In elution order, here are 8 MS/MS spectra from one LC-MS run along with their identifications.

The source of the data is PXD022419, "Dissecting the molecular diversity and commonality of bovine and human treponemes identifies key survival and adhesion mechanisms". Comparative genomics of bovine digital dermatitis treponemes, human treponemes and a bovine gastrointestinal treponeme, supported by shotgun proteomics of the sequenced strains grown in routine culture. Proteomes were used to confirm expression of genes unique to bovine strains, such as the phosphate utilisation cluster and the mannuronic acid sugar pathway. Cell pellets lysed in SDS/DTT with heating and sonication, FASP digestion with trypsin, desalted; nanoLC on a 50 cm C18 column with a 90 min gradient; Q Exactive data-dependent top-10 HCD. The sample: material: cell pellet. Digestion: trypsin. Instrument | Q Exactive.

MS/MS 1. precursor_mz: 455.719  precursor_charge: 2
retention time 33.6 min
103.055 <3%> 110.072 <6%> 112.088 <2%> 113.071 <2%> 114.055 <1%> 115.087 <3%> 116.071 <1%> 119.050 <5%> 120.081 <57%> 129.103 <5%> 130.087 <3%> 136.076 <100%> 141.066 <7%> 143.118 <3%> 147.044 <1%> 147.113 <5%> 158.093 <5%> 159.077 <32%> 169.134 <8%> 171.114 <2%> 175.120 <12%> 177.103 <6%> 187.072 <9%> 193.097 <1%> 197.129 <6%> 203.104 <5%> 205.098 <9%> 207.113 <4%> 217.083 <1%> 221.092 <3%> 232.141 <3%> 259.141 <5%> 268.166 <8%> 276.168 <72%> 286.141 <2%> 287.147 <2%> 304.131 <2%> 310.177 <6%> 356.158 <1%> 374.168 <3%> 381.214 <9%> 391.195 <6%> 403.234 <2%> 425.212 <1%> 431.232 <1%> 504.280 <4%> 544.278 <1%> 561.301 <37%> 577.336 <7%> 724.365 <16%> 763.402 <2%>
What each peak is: 175.120: y1 +R | 276.168: y2 +T | 391.195: y3 +D | 504.280: y4 +L | 561.301: y5 +G | 724.365: y6 +Y | 187.072: b2 +DA | 158.093: y1-NH3 | 259.141: y2-NH3 | 374.168: y3-NH3 | 544.278: y5-NH3 | 159.077: a2 | 143.118: int GL-CO | 171.114: int GL | 193.097: int YG-CO | 217.083: int DT | 221.092: int YG | 286.141: int GLD | 112.088: imm R-NH3 | 136.076: imm Y
Possible sequences: {"DAYGLDTR": "99%"}

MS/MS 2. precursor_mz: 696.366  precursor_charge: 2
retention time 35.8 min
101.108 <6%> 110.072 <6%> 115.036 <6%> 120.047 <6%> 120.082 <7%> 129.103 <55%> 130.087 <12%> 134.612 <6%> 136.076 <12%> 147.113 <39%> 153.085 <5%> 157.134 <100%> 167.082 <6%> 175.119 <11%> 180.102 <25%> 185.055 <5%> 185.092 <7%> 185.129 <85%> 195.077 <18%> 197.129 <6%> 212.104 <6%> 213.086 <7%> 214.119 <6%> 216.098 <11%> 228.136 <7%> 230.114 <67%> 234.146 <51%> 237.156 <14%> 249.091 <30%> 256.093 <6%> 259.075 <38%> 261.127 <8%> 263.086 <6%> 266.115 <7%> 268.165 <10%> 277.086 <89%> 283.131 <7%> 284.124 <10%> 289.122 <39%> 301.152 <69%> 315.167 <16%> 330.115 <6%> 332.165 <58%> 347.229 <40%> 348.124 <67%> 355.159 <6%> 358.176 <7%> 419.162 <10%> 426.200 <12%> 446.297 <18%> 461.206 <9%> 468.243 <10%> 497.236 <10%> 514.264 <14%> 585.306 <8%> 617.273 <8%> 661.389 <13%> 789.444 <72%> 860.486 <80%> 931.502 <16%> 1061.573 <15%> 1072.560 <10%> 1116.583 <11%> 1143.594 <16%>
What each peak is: 147.113: y1 +K | 234.146: y2 +S | 347.229: y3 +L | 446.297: y4 +V | 661.389: y6 +TN | 789.444: y8 +GA | 860.486: y9 +A | 185.129: b2 +AI | 332.165: b3 +M(+15.99) | 461.206: b4 +E | 129.103: y1-H2O | 130.087: y1-NH3 | 268.165: b3-CH4SO | 468.243: b5-CH4SO | 157.134: a2 | 212.104: int GAT-H2O | 214.119: int NV | 216.098: int TN | 230.114: int GAT | 249.091: int M(+15.99)E-CO | 259.075: int M(+15.99)E-H2O | 261.127: int IM(+15.99) | 277.086: int M(+15.99)E | 301.152: int AGAT | 315.167: int TNV | 330.115: int M(+15.99)EA-H2O | 348.124: int M(+15.99)EA | 419.162: int M(+15.99)EAA | 101.108: imm K
Possible sequences: {"AIM(+15.99)EAAGATNVLSK": "99%"}

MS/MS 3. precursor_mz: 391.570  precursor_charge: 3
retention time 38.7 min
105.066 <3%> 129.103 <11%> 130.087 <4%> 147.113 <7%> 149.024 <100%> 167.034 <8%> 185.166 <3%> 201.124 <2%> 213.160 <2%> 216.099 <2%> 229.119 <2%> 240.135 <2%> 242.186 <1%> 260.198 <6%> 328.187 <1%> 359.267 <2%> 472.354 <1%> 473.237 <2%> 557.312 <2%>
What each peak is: 147.113: y1 +K | 260.198: y2 +L | 359.267: y3 +V | 472.354: y4 +L | 216.099: b2 +SQ | 473.237: b4 +KE | 129.103: y1-H2O | 130.087: y1-NH3 | 242.186: y2-H2O
Possible sequences: {"SQKELDLVLK": "99%"}

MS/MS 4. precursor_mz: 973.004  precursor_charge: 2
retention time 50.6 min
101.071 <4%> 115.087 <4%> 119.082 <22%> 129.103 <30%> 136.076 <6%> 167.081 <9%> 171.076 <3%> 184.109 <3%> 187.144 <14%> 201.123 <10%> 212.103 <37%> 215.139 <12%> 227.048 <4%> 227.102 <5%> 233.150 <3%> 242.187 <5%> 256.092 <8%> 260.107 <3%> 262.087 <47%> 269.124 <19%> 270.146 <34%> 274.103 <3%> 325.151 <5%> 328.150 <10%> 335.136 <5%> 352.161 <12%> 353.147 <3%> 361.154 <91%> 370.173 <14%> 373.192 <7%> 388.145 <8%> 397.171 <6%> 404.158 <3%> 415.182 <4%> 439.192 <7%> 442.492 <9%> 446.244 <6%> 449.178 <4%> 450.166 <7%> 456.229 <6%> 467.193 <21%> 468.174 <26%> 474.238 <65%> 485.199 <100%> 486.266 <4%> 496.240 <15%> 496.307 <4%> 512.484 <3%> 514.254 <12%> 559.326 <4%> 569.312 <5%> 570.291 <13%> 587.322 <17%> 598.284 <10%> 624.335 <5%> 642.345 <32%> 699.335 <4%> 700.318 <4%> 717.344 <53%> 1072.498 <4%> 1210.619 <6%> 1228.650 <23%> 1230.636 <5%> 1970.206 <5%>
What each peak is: 233.150: y2 +IT | 717.344: y7 | 262.087: b2 +TC(+57.02) | 361.154: b3 +V | 474.238: b4 +L | 587.322: b5 +L | 215.139: y2-H2O | 699.335: y7-H2O | 700.318: y7-NH3 | 456.229: b4-H2O | 569.312: b5-H2O | 446.244: a4 | 559.326: a5 | 256.092: int GTD-H2O | 269.124: int PNG | 274.103: int GTD | 328.150: int PET | 370.173: int PNGT | 373.192: int C(+57.02)VL | 388.145: int NGTD | 415.182: int PETS | 485.199: int PNGTD | 514.254: int PETSV | 598.284: int PNGTDI
Possible sequences: {"TC(+57.02)VLLKPETSVPNGTDIT": "90%"}

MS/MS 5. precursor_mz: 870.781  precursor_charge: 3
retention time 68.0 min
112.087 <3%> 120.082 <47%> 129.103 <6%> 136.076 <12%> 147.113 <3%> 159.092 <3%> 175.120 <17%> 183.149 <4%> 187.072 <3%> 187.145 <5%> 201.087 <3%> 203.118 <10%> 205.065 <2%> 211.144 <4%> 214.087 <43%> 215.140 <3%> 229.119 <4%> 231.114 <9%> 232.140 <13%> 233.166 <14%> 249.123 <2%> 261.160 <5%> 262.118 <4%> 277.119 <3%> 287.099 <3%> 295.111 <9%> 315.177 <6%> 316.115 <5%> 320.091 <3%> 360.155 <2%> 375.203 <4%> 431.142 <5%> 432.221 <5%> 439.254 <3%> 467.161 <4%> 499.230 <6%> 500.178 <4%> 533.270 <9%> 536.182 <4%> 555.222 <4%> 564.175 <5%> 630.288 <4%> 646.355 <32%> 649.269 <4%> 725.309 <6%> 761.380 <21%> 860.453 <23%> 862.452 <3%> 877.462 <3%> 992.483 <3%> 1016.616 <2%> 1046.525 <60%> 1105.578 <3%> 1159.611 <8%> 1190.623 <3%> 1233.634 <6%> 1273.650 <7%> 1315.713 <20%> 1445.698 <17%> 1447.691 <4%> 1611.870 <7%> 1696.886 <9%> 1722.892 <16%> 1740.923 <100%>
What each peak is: 147.113: y1 +K | 877.462: y8 | 992.483: y9 +D | 1105.578: y10 +L | 1315.713: y12 +PL | 261.160: b2 +LF | 375.203: b3 +N | 129.103: y1-H2O | 233.166: a2 | 316.115: int DAE | 431.142: int DAED | 439.254: int DIPL | 120.082: imm F | 136.076: imm Y
Possible sequences: {"LFNYTLDAEDIPLLDSKEAESVK": "90%"}
Likely also present: FM(+15.99)GDNIWVDLTAEGR (2+), giving 175.120: y1 | 232.140: y2 | 295.111: b2 | 432.221: y4 | 467.161: b4 | 533.270: y5 | 646.355: y6 | 761.380: y7 | 860.453: y8 | 1046.525: y9 | 1159.611: y10 | 1273.650: y11 | 1445.698: y13

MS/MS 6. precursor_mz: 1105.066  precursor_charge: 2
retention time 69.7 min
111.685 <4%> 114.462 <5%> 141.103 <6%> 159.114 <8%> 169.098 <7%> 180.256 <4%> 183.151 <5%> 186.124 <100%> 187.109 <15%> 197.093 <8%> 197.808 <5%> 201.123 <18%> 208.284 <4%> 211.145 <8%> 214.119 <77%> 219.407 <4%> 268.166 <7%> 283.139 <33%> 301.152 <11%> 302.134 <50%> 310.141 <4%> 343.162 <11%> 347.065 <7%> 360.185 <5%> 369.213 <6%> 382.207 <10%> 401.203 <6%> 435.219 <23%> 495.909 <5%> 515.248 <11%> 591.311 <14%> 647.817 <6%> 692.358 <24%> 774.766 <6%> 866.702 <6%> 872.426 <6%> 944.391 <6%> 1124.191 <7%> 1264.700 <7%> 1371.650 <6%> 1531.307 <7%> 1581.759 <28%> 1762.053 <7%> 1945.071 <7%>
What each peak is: 435.219: y5 | 591.311: y7 +GV | 692.358: y8 +T | 1371.650: y14 | 214.119: b2 +NV | 301.152: b3 +S | 515.248: b5 +VD | 187.109: y2-NH3 | 197.093: b2-NH3 | 283.139: b3-H2O | 382.207: b4-H2O | 186.124: a2 | 183.151: int IP-CO | 211.145: int IP | 268.166: int PLG | 302.134: int SVD | 369.213: int PLGT | 401.203: int VSVD
Possible sequences: {"NVSVDIPLGTFTC(+57.02)ITGVSGSGK": "90%"}

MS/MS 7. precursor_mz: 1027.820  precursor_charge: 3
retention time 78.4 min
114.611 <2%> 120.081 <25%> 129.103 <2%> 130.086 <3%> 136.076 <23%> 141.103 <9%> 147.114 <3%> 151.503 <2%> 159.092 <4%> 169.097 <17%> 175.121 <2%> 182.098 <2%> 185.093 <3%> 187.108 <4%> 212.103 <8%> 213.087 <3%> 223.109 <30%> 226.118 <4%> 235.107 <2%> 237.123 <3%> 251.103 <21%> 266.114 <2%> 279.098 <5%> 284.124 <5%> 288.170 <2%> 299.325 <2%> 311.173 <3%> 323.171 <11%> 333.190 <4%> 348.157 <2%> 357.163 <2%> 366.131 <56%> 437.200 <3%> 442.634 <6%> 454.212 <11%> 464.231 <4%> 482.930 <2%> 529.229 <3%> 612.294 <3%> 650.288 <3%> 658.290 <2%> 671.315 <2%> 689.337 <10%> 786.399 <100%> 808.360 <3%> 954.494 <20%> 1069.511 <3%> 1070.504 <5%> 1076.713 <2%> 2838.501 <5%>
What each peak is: 147.114: y1 +K | 333.190: y2 +W | 464.231: y3 +M | 689.337: y5 +PQ | 786.399: y6 +P | 954.494: y8 +PA | 1069.511: y9 +D | 251.103: b2 +SY | 366.131: b3 +D | 129.103: y1-H2O | 130.086: y1-NH3 | 223.109: a2 | 141.103: int PA-CO | 169.097: int PA | 185.093: int DP-CO | 213.087: int DP | 226.118: int PQ | 235.107: int FS | 279.098: int YD | 284.124: int DPA | 323.171: int PPQ | 357.163: int PQM | 454.212: int PPQM | 120.081: imm F | 136.076: imm Y | 159.092: imm W
Possible sequences: {"SYDVPAFSQGTFFTTYTVDPAPPQMWK": "90%"}

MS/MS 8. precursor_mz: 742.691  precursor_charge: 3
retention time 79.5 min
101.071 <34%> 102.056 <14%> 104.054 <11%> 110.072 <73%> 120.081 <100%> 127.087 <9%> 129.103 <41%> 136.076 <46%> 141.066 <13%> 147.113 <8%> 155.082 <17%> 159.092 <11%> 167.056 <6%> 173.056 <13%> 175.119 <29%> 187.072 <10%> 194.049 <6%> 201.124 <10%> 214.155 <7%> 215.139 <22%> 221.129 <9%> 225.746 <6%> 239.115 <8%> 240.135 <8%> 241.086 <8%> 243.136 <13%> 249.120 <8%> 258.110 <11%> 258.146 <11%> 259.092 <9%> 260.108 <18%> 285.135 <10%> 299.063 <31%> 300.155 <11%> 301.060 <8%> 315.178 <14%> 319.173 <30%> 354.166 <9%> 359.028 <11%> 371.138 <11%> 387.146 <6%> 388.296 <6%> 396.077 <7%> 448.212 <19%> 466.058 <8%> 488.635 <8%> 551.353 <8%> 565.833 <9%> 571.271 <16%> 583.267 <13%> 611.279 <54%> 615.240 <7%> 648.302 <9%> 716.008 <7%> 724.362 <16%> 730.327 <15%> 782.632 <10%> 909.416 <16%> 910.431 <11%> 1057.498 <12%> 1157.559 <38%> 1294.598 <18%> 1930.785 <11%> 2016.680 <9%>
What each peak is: 175.119: y1 +R | 319.173: y3 +SG | 448.212: y4 +E | 611.279: y5 +Y | 724.362: y6 +L | 1157.559: y10 | 173.056: b2 +DG | 354.166: y6-NH3²⁺ | 258.146: a3 | 215.139: int EL-CO | 239.115: int HT | 243.136: int EL | 258.110: int QE | 259.092: int EE | 285.135: int FH | 101.071: imm Q | 102.056: imm E | 110.072: imm H | 120.081: imm F | 136.076: imm Y
Possible sequences: {"DGLQEELFHTFNALYESGR": "90%"}